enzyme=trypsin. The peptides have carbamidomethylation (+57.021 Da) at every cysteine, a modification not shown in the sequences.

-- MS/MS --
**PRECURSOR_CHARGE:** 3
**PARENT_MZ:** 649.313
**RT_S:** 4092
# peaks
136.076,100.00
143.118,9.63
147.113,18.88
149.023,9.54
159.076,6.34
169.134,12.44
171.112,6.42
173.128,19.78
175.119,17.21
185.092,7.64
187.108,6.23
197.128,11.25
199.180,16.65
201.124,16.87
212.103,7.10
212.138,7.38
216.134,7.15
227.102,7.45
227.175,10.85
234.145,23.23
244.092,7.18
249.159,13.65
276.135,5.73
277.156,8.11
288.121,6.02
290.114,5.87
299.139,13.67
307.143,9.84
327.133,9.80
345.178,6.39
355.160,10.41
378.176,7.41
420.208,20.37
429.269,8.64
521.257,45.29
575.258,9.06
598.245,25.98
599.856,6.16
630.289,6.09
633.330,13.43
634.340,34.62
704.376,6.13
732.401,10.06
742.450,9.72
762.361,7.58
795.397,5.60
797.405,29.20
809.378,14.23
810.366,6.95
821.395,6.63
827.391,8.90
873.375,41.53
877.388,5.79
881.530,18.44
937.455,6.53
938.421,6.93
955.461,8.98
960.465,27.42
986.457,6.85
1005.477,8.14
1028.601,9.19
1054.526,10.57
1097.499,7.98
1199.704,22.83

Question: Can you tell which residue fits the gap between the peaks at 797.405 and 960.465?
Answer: The gap amounts to 163.060; the matching residue is tyrosine (Y) at residue mass 163.063.

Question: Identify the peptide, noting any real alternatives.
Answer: M[Oxidation]KPEQQDIYYITGESK (near certain)

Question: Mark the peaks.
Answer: Imm-Y 136.076, y1+ 147.113, TG internal 159.076, b2-CH4SO+ 212.138, y2-H2O+ 216.134, PE internal 227.102, y2+ 234.145, QD internal 244.092, IY-CO internal 249.159, b2+ 276.135, IY internal 277.156, TGE internal 288.121, YY-CO internal 299.139, YY internal 327.133, y3-H2O+ 345.178, PEQ internal 355.160, y4+ 420.208, y5+ 521.257, b9++ 575.258, PEQQD internal 598.245, b5+ 630.289, y6+ 634.340, y7+ 797.405, b7-CH4SO+ 809.378, y14-NH3++ 827.391, b7+ 873.375, y8+ 960.465, b8+ 986.457

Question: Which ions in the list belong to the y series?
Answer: y1, y2, y4, y5, y6, y7 and y8.